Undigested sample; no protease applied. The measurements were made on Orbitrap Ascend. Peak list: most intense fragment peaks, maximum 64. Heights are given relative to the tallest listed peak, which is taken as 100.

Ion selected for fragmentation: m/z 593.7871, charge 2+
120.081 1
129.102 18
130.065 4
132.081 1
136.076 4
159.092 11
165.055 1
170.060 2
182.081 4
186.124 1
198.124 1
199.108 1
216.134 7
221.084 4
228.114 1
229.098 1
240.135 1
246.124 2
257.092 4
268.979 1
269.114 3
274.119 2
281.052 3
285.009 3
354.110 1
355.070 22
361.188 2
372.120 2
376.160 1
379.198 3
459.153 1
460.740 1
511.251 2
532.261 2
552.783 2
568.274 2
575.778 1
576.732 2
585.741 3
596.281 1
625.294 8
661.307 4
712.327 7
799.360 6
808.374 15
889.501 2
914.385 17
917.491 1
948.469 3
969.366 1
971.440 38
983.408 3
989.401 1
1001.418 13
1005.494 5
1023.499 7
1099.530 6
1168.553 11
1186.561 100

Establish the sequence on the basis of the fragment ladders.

Precursor m/z = 593.7871, charge = 2+, neutral mass = 1185.560 Da.

y ladder, read from the C-terminal end, beginning with water plus a proton (19.018):
y1 182.081: +163.063 = Y
y3 376.160: +194.079 = a gap (could be G + H, in either order)
y4 532.261: +156.101 = R
y5 661.307: +129.046 = E
y6 808.374: +147.067 = F
y7 971.440: +163.066 = Y
y8 1099.530: +128.090 = K
Last y ion to whole peptide (MH+): 87.04 = S

b series, read from the N-terminus, starting from a proton (1.007):
b2 216.134: +215.127 = a gap (could be K + S, in either order)
b3 379.198: +163.064 = Y
b(n) 948.469: +569.271 = a stretch that the mass alone does not identify
b(n) 1005.494: +57.025 = G
Step from the last b ion to MH+ less water: 163.06 = Y

Joining the ladders at b 948.469 and y 376.160: 137.05 = H

The matched peptide is SKYFERHGY, calculated mass 1185.557 Da.

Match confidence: 99%
Ion assignments:
- imm(F), 120.081
- imm(Y), 136.076
- y1, 182.081
- b2-H2O, 198.124
- b2-NH3, 199.108
- b2, 216.134
- b3-H2O, 361.188
- y3, 376.160
- b3, 379.198
- y4, 532.261
- int. KYFE, 568.274
- int. YFER, 596.281
- y5, 661.307
- y6, 808.374
- b7, 948.469
- y7, 971.440
- b8, 1005.494
- y8, 1099.530
- precursor, 1186.561